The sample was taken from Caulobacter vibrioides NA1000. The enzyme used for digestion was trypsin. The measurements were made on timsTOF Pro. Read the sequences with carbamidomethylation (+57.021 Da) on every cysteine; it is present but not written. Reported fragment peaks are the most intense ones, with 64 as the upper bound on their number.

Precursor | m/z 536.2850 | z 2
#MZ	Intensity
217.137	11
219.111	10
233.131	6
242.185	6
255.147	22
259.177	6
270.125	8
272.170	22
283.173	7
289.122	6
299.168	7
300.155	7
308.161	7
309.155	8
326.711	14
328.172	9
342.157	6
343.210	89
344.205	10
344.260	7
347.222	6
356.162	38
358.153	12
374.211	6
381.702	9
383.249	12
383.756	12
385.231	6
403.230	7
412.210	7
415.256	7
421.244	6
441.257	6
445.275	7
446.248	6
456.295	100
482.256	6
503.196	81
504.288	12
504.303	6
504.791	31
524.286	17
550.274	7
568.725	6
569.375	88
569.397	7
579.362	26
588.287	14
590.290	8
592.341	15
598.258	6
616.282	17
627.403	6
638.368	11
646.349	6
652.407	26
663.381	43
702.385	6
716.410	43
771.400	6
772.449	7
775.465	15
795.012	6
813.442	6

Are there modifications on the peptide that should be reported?
Yes. To be listed: cyclisation to pyroglutamate on the N-terminus and oxidation on M4.

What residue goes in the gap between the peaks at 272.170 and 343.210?
The spacing of 71.040 matches alanine (A), whose residue mass is 71.037.

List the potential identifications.
[Gln->pyro-Glu]-QMIM[Oxidation]ILAPR
Chance of being right: 99%

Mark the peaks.
255.147 = y2-17, 272.170 = y2, 328.172 = a3, 343.210 = y3, 356.162 = b3, 374.211 = IM[Oxidation]I internal, 383.249 = y7-64(2+), 415.256 = y7(2+), 456.295 = y4, 503.196 = b4, 504.288 = precursor-64(2+), 569.375 = y5, 588.287 = a5, 616.282 = b5, 652.407 = y6-64, 716.410 = y6